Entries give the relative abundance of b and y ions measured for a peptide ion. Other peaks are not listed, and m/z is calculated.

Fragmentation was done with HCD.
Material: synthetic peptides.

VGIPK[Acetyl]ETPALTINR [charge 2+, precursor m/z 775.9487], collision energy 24
270.181 1 b3
503.294 1 y4
641.362 100 y11++
666.382 1 b6
697.904 5 y12++
767.430 1 b7
784.468 5 y7
885.515 4 y8
1014.558 4 y9
1184.663 1 y10
1281.716 6 y11

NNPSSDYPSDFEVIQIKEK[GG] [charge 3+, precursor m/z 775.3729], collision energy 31
229.093 76 b2
261.156 23 y1
326.146 9 b3
380.222 6 y5++
390.198 23 y2
413.178 4 b4
436.764 9 y6++
486.298 2 y7++
518.293 100 y3
615.237 8 b6
631.377 88 y4
759.436 83 y5
773.909 41 y12++
778.300 26 b7
855.441 15 y13++
872.520 93 y6
956.470 4 y15++
971.588 35 y7
999.986 4 y16++
1048.513 58 y17++
1077.412 14 b10
1100.631 17 y8
1224.480 18 b11
1247.699 7 y9
1353.523 10 b12
1362.726 3 y10
1449.758 5 y11
1452.591 4 b13
1546.811 22 y12

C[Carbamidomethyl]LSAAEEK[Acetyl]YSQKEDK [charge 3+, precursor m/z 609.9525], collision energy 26
147.113 2 y1
262.140 3 y2
274.122 11 b2
361.154 4 b3
534.272 3 y8++
598.793 3 y9++
663.315 5 y10++
698.833 15 y11++
734.368 19 y6
777.868 100 y13++
834.410 7 y14++
897.431 4 y7
1067.537 2 y8
1196.579 2 y9

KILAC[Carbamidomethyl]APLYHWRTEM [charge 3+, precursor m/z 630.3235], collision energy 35
150.058 13 y1
242.186 23 b2
293.673 6 b5++
329.191 3 b6++
355.270 13 b3
377.718 3 b7++
426.307 10 b4
430.198 42 y6++
511.729 16 y7++
536.250 35 y4
568.271 6 y8++
586.338 10 b5
616.798 100 y9++
652.316 32 y10++
657.375 39 b6
722.329 94 y5
732.332 29 y11++
767.850 32 y12++
824.392 42 y13++
859.388 81 y6
867.512 13 b8
880.934 10 y14++
1022.451 45 y7
1030.575 3 b9
1135.535 13 y8
1232.588 68 y9
1303.625 16 y10
1463.656 3 y11

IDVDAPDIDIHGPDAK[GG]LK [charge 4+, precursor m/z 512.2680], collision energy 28
147.113 5 y1
229.118 28 b2
260.197 8 y2
328.187 7 b3
393.229 3 y6++
421.740 3 y7++
440.914 7 y11+++
443.214 23 b4
479.256 4 y12+++
490.270 40 y8++
502.335 5 y3
511.607 99 y13+++
514.251 53 b5
535.286 6 y14+++
546.812 36 y9++
573.372 11 y4
604.325 100 y10++
606.651 1 y16+++
611.304 2 b6
660.867 67 y11++
688.399 2 y5
718.381 83 y12++
726.330 16 b7
766.907 56 y13++
785.452 15 y6
802.426 14 y14++
842.473 44 y7
859.939 25 y15++
979.532 11 y8
1092.616 1 y9
1207.643 1 y10

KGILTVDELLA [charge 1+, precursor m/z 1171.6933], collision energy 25
299.208 1 b3
412.292 5 b4
513.340 7 b5
612.408 23 b6
727.435 25 b7
760.409 1 y7
856.477 22 b8
873.493 1 y8
969.562 74 b9
1082.646 100 b10

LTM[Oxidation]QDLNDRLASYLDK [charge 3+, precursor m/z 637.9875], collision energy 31
147.113 28 y1
215.139 34 b2
262.140 38 y2
362.174 3 b3
375.224 13 y3
483.274 10 y8++
490.233 2 b4
538.287 7 y4
540.788 6 y9++
552.261 2 b9++
597.809 16 y10++
625.319 13 y5
654.351 42 y11++
696.356 7 y6
711.865 60 y12++
775.894 100 y13++
809.440 6 y7
832.387 4 b7
849.412 94 y14++
883.425 2 b15++
899.936 41 y15++
965.541 4 y8
1194.611 2 y10
1307.695 2 y11
1422.722 2 y12

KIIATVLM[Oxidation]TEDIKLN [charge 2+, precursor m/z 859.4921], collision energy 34
133.061 41 y1
242.186 64 b2
246.145 36 y2
355.270 41 b3
374.240 100 y3
426.307 27 b4
487.324 32 y4
527.355 23 b5
626.424 45 b6
739.508 27 b7
832.441 18 y7
979.477 14 y8
1092.561 14 y9
1231.660 50 b11
1344.744 18 b12

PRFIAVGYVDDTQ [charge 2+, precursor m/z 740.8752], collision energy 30
147.076 100 y1
248.124 46 y2
254.161 9 b2
363.151 5 y3
371.224 3 b7++
401.230 3 b3
452.756 8 b8++
478.178 7 y4
502.290 3 b9++
514.314 21 b4
559.803 9 b10++
577.246 9 y5
585.351 27 b5
617.317 20 b11++
667.841 13 b12++
684.419 60 b6
741.441 47 b7
797.331 4 y7
896.400 3 y8
904.504 60 b8
1003.572 42 b9
1118.599 30 b10
1233.626 46 b11
1334.674 19 b12